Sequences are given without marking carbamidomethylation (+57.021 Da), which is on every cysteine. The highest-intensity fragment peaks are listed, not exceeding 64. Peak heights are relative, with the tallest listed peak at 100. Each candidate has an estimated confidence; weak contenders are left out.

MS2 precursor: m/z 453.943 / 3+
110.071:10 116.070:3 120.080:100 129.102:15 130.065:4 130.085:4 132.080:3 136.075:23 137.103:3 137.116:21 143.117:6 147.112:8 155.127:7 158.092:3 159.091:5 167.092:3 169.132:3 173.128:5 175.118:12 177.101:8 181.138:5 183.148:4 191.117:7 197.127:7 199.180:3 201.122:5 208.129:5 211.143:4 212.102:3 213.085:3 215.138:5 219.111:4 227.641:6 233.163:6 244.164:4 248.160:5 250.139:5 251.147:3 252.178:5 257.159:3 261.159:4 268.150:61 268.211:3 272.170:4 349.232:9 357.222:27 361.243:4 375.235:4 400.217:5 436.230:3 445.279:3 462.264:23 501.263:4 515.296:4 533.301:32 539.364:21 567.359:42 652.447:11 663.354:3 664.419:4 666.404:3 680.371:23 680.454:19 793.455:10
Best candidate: RTVPILFASTVR (confidence 99%)
Mods: none | Elemental formula: C62H106N18O16 | Theoretical neutral mass: 1358.8034 Da | Intensity explained: 55% | Cleavages seen: 8 of 11 | Protein match: Long-chain fatty acid transport protein 4 (SLC27A4, Q6P1M0) | Taxon: Homo sapiens
Peak labels:
110.071 10 ?
116.070 3 ?
120.080 100 Imm-F
129.102 15 ?
130.065 4 ?
130.085 4 ?
132.080 3 ?
136.075 23 ?
137.103 3 ?
137.116 21 ?
143.117 6 ?
147.112 8 ?
155.127 7 ?
158.092 3 y1-NH3
159.091 5 ?
167.092 3 ?
169.132 3 int. VP-CO
173.128 5 int. TV-CO
175.118 12 y1
177.101 8 ?
181.138 5 ?
183.148 4 int. PI-CO
191.117 7 int. FA-CO
197.127 7 int. VP
199.180 3 ?
201.122 5 int. TV
208.129 5 ?
211.143 4 int. PI
212.102 3 ?
213.085 3 ?
215.138 5 ?
219.111 4 int. FA
227.641 6 b4^2+
233.163 6 int. LF-CO
244.164 4 ?
248.160 5 ?
250.139 5 ?
251.147 3 ?
252.178 5 ?
257.159 3 y2-NH3
261.159 4 int. LF
268.150 61 ?
268.211 3 ?
272.170 4 ?
349.232 9 ?
357.222 27 b3
361.243 4 ?
375.235 4 y3
400.217 5 ?
436.230 3 ?
445.279 3 int. ILFA
462.264 23 y4
501.263 4 ?
515.296 4 y5-H2O
533.301 32 y5
539.364 21 a5
567.359 42 b5
652.447 11 ?
663.354 3 ?
664.419 4 ?
666.404 3 ?
680.371 23 y6
680.454 19 ?
793.455 10 y7

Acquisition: In terms of species, the sample is from Homo sapiens. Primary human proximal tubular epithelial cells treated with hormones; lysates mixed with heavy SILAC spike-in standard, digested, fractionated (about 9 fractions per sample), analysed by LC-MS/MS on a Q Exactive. Sample details: material: primary proximal tubular epithelial cells; method: SILAC spike-in (heavy reference), Q Exactive. The experiment used HCD for fragmentation.